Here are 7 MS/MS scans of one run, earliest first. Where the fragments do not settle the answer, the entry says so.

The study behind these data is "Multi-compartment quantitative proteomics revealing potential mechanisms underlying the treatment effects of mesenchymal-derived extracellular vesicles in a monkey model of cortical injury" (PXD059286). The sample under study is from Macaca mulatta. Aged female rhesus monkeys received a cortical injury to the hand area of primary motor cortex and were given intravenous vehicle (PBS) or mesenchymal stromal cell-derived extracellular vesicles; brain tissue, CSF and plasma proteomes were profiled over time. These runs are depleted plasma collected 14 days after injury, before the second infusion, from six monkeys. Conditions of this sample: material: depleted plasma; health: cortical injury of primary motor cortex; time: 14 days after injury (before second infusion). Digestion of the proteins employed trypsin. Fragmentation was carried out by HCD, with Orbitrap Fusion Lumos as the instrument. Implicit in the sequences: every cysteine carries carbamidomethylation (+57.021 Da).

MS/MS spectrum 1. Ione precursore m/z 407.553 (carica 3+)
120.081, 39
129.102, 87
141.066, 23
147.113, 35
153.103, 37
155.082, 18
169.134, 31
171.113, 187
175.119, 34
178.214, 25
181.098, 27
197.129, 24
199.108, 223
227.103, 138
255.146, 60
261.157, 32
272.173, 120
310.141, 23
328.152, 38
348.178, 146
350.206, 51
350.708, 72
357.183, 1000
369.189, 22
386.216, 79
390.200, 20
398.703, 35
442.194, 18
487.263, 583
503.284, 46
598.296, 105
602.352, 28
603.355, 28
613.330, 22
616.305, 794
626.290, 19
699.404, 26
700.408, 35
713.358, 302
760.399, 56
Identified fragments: 120.081 = imm F; 129.102 = y1-H2O; 147.113 = y1; 613.330 = y5; 760.399 = y6
First choice: ANFKFTDHLK 65%

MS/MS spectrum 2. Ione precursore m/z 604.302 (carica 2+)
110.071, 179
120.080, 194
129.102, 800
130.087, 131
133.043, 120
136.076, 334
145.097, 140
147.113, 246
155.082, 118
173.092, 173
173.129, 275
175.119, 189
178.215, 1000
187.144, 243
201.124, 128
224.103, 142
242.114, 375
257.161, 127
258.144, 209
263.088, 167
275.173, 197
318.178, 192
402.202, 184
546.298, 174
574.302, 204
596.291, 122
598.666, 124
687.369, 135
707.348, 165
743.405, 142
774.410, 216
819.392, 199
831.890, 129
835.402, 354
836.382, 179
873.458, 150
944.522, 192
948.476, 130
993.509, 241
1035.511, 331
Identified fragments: 129.102 = y1-H2O; 130.087 = y1-NH3; 145.097 = a2; 147.113 = y1; 155.082 = b2-H2O; 173.092 = b2; 242.114 = b3-H2O; 257.161 = y2-H2O; 258.144 = y2-NH3; 275.173 = y2; 574.302 = y4-H2O; 707.348 = y5; 835.402 = y6; 948.476 = y7; 1035.511 = y8
First choice: ATSIQDW[Dioxidation]VQK 85%
PTMs: dioxidation on W7
Order taken from the database: A1-T2, D6-V8

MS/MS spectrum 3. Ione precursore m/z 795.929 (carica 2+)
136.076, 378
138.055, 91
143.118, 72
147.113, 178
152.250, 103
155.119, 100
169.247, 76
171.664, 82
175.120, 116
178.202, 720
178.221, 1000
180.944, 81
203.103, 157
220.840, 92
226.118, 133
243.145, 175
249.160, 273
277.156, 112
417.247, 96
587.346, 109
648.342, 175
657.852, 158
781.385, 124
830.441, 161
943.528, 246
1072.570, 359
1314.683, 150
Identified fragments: 136.076 = imm Y; 147.113 = y1; 243.145 = NK internal; 249.160 = a2; 277.156 = b2; 417.247 = y4; 587.346 = y6; 648.342 = b5; 657.852 = y12^2; 830.441 = y8; 943.528 = y9; 1072.570 = y10; 1314.683 = y12
First choice: YLNKEIQN[Deamidated]AVNGVK 85% or YLNKEIQ[Deamidated]NAVNGVK 10%
The fragments leave the site open.
PTMs: deamidation on N8
Order taken from the database: Y1-L2, N3-K4, Q7-N8, A9-V10, N11-V13

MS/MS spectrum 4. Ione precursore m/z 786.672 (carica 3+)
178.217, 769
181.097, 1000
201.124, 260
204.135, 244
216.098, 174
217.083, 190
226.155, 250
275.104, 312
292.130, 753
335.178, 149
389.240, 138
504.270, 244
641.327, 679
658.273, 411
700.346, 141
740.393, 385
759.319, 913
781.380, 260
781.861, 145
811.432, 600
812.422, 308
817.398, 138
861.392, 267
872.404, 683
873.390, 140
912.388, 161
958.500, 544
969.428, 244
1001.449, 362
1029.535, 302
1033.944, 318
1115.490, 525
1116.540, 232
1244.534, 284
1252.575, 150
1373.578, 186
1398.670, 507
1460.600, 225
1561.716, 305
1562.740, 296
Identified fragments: 216.098 = AGS internal; 217.083 = DT internal; 275.104 = b2-NH3; 292.130 = b2; 389.240 = y3; 504.270 = y4; 641.327 = y5; 740.393 = y6; 781.380 = y15^2; 811.432 = y7; 861.392 = y16^2; 958.500 = y8; 969.428 = y18^2; 1029.535 = y9; 1033.944 = y19^2; 1398.670 = y14; 1561.716 = y15
First choice: YQEDTCYGD[Dehydrated]AGSAFAVHDLEK 50% or YQEDTCYGDAGS[Dehydrated]AFAVHDLEK 35%
The fragments leave the site open.

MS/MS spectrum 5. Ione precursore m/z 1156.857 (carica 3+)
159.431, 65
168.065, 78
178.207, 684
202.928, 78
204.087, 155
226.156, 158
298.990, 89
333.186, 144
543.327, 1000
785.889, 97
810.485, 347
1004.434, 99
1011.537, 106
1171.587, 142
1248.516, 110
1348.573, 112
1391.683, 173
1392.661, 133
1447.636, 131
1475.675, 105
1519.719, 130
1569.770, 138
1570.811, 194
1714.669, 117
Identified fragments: 333.186 = y3; 543.327 = y5; 810.485 = y8; 1171.587 = y11; 1391.683 = y13; 1447.636 = b13; 1519.719 = y15
First choice: TCQVN[Deamidated]GRWSGQTAICDNGAGYCSNPGIPIGTR 50%

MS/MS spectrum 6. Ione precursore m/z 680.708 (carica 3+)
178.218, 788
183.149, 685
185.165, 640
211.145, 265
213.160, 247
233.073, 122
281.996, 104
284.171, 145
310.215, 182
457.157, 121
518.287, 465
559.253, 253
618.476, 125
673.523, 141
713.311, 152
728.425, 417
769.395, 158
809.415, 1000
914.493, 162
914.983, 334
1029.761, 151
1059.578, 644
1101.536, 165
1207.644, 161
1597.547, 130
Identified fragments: 183.149 = LP-CO internal; 185.165 = a2; 211.145 = LP internal; 213.160 = b2; 284.171 = y2; 310.215 = b3; 518.287 = y4; 559.253 = PEANF internal; 728.425 = y6; 809.415 = y14^2; 914.493 = y16^2; 1059.578 = y9
First choice: VLPLPEANFPSFPLPHHK 90%
PTMs: none
Order taken from the database: V1-L2, P5-F9, P10-F12, P13-L14, P15-H16, H17-K18

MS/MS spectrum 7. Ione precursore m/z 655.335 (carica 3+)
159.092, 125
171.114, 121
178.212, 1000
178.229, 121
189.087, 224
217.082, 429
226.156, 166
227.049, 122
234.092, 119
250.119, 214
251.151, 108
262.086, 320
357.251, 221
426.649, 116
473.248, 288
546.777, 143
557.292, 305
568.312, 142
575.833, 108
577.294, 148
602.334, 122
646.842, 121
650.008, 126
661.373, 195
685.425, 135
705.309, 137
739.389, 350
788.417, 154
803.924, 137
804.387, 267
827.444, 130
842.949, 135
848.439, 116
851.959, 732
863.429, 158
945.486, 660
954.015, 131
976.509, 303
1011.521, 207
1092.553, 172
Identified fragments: -
First choice: no confident match